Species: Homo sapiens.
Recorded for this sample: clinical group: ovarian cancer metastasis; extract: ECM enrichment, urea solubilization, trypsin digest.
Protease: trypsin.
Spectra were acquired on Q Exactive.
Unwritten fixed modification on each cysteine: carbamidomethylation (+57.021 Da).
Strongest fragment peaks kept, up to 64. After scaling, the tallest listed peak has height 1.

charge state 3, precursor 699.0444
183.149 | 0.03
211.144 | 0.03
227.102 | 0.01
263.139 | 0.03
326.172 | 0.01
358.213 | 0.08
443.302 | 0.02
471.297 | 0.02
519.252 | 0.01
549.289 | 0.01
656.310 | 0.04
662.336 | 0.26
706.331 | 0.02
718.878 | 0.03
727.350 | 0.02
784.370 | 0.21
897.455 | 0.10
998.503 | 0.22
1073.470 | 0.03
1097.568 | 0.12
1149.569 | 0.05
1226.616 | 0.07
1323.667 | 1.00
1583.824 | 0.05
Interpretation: TSIPIFLPEVTIGAHQTDR (99%)
Modifications: none | Precursor error: +0.2 ppm | Share of listed intensity explained: 94% | Bonds covered: 11 of 18 | Species: Homo sapiens | Termini: one end was not made by the enzyme | Residues whose order the peaks leave open: T1-I5, Q16-R19
Fragment annotation: 183.149: int IP-CO, 211.144: int IP, 227.102: int PE, 326.172: int PEV, 358.213: int PIF, 471.297: int IPIF, 519.252: y(4), 549.289: y(10)++, 656.310: y(5), 662.336: y(12)++, 718.878: y(13)++, 727.350: y(6), 784.370: y(7), 897.455: y(8), 998.503: y(9), 1097.568: y(10), 1226.616: y(11), 1323.667: y(12), 1583.824: y(14)